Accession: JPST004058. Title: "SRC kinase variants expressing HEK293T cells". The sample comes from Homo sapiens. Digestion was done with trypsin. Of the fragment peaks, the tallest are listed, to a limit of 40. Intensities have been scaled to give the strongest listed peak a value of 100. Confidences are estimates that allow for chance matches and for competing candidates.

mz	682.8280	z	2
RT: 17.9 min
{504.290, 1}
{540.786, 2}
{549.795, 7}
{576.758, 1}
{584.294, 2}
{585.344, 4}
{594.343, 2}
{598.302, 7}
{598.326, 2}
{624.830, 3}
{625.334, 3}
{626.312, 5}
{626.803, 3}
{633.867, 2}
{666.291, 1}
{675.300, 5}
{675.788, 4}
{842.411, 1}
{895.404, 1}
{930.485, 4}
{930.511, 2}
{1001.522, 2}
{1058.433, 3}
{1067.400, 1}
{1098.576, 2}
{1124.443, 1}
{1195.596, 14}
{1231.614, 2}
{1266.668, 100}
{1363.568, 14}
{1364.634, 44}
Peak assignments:
- y9+, 930.485
- y10+, 1001.522
- y11+, 1098.576
- y11++, 549.795
- y5-H2O+, 584.294
- y11-H2O++, 540.786
- b10-H3PO4+, 895.404
Proposed sequence: VS(+79.97)PAGGTLDDKPK
Certainty: fairly confident, 90%
Next best: none close
Formula: C55H94N15O23P
Mass error: +2.2 ppm
Bonds covered: 3 of 12
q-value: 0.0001
Protein match: HMG box transcription factor BBX (BBX, Q8WY36)
Precursor neutral mass: 1363.641 Da